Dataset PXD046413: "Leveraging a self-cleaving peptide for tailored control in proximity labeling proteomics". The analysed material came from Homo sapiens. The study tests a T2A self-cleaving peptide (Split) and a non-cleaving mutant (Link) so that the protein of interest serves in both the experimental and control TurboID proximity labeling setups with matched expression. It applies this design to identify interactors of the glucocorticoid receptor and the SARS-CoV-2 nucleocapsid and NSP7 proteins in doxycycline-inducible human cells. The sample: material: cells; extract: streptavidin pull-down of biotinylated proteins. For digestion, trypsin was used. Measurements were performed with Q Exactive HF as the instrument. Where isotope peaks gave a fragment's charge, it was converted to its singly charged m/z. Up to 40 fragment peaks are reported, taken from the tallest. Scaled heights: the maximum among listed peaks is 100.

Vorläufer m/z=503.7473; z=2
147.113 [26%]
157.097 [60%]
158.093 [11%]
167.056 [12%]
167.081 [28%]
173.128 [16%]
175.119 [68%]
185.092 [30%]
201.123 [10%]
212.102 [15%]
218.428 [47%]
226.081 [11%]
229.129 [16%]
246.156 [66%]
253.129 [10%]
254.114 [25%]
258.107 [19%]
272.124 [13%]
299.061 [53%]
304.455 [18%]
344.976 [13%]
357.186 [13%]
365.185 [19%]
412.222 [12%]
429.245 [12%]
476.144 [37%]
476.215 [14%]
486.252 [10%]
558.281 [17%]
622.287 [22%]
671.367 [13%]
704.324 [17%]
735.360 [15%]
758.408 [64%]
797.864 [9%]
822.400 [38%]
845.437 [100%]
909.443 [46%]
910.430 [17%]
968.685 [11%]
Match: PSSLEQM[+15.9949]AK [0.99]
Modifications: oxidation on M7
Elemental formula: C41H71N11O16S
Error: -0.0 ppm
Intensity explained: 48%
Organism: Homo sapiens
Interpreted peaks:
m/z 147.113: y1
m/z 157.097: a2
m/z 167.081: b2-H2O
m/z 185.092: b2
m/z 201.123: y2-NH3
m/z 254.114: b3-H2O
m/z 272.124: b3
m/z 365.185: y3
m/z 429.245: y4-CH4SO
m/z 476.215: y4-NH3
m/z 622.287: y5
m/z 758.408: y7-CH4SO
m/z 822.400: y7
m/z 845.437: y8-CH4SO
m/z 909.443: y8